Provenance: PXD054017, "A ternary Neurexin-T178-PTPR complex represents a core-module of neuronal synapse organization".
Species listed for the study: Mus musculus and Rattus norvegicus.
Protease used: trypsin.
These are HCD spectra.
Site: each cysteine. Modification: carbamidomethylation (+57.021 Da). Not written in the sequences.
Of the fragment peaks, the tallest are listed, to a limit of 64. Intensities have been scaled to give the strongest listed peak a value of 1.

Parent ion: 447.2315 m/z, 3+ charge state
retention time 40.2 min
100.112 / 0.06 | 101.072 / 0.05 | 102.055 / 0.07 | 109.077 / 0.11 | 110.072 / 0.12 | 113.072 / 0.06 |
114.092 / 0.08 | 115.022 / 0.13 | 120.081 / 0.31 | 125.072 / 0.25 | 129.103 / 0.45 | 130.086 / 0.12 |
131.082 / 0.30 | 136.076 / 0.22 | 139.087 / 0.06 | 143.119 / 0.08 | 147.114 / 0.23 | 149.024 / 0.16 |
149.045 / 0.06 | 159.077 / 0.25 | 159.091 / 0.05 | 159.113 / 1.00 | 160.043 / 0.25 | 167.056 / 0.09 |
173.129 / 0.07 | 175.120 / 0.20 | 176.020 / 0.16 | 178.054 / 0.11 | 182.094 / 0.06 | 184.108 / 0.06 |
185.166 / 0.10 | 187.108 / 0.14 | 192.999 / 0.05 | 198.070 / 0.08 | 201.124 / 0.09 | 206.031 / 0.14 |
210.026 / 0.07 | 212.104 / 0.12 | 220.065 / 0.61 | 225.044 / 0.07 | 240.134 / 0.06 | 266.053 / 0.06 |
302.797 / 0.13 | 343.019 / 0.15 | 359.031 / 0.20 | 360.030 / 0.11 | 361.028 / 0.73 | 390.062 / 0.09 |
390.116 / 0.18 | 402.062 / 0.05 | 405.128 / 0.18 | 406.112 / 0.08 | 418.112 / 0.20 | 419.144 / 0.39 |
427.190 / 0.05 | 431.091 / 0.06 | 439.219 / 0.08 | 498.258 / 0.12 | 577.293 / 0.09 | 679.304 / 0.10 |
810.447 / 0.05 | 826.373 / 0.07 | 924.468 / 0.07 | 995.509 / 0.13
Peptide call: SVSAADLEKYEK
How sure: 90%
Elemental formula: C58H94N14O22; Bond coverage: 5 of 11; Precursor neutral mass: 1338.673 Da
Ions assigned: 102.055 -> imm. E, 129.103 -> y1-H2O, 130.086 -> y1-NH3, 136.076 -> imm. Y, 147.114 -> y1, 159.113 -> a2, 187.108 -> b2, 439.219 -> y3, 498.258 -> y8++, 577.293 -> y10++, 924.468 -> y7, 995.509 -> y8